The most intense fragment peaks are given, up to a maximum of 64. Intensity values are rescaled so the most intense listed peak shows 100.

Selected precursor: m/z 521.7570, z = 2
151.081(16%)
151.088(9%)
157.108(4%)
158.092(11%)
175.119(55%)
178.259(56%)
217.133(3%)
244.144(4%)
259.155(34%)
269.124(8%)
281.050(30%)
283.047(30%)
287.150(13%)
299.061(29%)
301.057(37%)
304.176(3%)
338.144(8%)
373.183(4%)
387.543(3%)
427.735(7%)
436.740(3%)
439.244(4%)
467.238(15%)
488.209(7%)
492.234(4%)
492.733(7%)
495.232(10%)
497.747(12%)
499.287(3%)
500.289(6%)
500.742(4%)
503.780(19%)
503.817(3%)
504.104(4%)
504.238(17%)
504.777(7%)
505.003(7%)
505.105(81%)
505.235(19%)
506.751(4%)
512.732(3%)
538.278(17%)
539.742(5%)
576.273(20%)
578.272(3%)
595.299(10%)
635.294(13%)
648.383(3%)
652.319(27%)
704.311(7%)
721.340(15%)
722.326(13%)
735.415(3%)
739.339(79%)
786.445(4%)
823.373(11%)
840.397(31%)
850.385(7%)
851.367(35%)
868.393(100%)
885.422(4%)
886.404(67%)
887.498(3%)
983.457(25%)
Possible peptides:
1. RFYAGGSER, near certain, 99%
Calculated monoisotopic mass: 1041.4992 Da
Precursor mass error: +0.2 ppm
Bond coverage: 7 of 8
From protein: NSFL1 cofactor p47 (NSFL1C, Q9UNZ2)
Location: 93-101
Protein's organism: Homo sapiens
Precursor neutral mass: 1041.499 Da
Residues whose order the peaks leave open: S7-E8
Peaks accounted for: 868.393 is b(8), 886.404 is y(8), 175.119 is y(1), 851.367 is b(8)-NH3, 840.397 is a(8), 652.319 is b(6), 576.273 is y(6), 505.235 is y(5), 538.278 is b(4), 467.238 is b(3), 721.340 is b(7)-H2O, 287.150 is b(2)-NH3, 635.294 is b(6)-NH3, 722.326 is b(7)-NH3, 158.092 is y(1)-NH3, 595.299 is b(5), 850.385 is b(8)-H2O, 488.209 is y(5)-NH3, 157.108 is y(1)-H2O, 439.244 is a(3), 373.183 is y(3)-H2O, 304.176 is b(2), 578.272 is b(5)-NH3

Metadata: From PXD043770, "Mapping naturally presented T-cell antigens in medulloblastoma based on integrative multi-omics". Organism: Homo sapiens. Recorded for this sample: material: brain tumor tissue; clinical group: medulloblastoma; extract: HLA class I immunoprecipitation (W6/32). Note that the peptides were measured with no protease digestion. Acquired on Orbitrap Fusion Lumos with CID.